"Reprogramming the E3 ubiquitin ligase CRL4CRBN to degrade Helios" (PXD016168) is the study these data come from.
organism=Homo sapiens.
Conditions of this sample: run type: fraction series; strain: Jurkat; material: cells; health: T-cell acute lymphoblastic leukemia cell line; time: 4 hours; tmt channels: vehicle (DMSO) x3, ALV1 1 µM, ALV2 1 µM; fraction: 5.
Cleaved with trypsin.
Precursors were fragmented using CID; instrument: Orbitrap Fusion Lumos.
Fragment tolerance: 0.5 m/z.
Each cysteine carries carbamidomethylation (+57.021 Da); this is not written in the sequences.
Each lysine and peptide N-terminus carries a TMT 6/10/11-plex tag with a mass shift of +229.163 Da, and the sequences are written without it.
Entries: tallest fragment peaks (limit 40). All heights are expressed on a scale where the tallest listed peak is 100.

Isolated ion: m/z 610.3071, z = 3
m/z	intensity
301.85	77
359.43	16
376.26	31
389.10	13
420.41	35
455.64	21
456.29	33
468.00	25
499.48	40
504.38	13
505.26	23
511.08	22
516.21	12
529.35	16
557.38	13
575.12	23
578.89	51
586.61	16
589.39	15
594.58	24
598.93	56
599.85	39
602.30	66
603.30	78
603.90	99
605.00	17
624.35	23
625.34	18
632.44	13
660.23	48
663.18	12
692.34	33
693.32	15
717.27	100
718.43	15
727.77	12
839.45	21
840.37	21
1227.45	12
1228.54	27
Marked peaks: 376.26 = y1 +K, 505.26 = y2 +E, 602.30 = y3 +P, 301.85 = y3(2+), 717.27 = y4 +D, 359.43 = y4(2+), 692.34 = b4, 839.45 = b5 +M[+15.9949], 420.41 = b5(2+), 455.64 = b6(2+) +A, 499.48 = b7(2+) +S, 1227.45 = b9 +DD, 663.18 = b10(2+) +P, 727.77 = b11(2+) +E, 693.32 = b4+i, 718.43 = y4+i
Top candidate: DFSLM[+15.9949]ASDDPEK
Chance of being right: 99%
Could also be: -
Modifications: oxidation on M5; Monoisotopic mass: 1827.8966 Da; Precursor error: +1.6 ppm; Explained intensity: 43%; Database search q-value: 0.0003; Source protein: Arf-GAP with coiled-coil, ANK repeat and PH domain-containing protein 1 (ACAP1, Q15027); Position in protein: 718-729; Precursor neutral mass: 1827.899 Da